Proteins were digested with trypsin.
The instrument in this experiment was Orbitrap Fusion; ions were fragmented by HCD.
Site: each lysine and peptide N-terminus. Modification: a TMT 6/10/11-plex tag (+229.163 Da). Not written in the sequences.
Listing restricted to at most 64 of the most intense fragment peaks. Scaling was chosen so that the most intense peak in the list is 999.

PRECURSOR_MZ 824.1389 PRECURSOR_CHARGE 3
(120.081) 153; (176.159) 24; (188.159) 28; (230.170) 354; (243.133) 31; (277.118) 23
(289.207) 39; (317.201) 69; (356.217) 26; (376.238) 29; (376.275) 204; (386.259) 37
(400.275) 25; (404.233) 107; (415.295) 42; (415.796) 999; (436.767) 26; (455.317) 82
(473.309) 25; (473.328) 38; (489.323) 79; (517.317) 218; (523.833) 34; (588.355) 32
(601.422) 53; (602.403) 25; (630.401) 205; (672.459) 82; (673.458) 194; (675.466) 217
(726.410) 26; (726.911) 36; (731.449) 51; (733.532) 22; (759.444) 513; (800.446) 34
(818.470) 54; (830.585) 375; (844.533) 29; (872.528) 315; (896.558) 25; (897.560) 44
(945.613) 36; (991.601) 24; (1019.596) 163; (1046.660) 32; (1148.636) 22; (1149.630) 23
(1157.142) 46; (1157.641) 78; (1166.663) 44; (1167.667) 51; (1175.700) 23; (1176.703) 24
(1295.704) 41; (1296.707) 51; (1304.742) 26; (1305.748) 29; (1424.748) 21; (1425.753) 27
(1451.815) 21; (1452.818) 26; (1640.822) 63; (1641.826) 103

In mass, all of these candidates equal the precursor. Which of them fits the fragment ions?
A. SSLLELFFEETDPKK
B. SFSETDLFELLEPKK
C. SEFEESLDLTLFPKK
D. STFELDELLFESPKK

Answer: A
Looking at matched b and y ions, we get 24 for A, 7 for B, 7 for C and 9 for D.

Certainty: 0.99
Peak labels: 376.28 = y1, 733.53 = y2, 830.59 = y3, 415.80 = y3 2+, 945.61 = y4, 473.31 = y4 2+, 1046.66 = y5, 523.83 = y5 2+, 1175.70 = y6, 588.36 = y6 2+, 1304.74 = y7, 1451.82 = y8, 726.41 = y8 2+, 317.20 = b1, 404.23 = b2, 517.32 = b3, 630.40 = b4, 759.44 = b5, 872.53 = b6, 1019.60 = b7, 1166.66 = b8, 1295.70 = b9, 1424.75 = b10, 1640.82 = b12, 289.21 = a1, 376.24 = a2, 489.32 = a3, 602.40 = a4, 731.45 = a5, 844.53 = a6, 991.60 = a7, 818.47 = prec-NH3 3+, 243.13 = int. LE, 277.12 = int. FE, 356.22 = int. LLE, 455.32 = int. PK, 120.08 = imm F, 230.17 = tag ion, 726.91 = y8 2+ M+1, 1167.67 = b8 M+1, 1176.70 = y6 M+1, 1296.71 = b9 M+1, 1305.75 = y7 M+1, 1425.75 = b10 M+1, 1452.82 = y8 M+1, 1641.83 = b12 M+1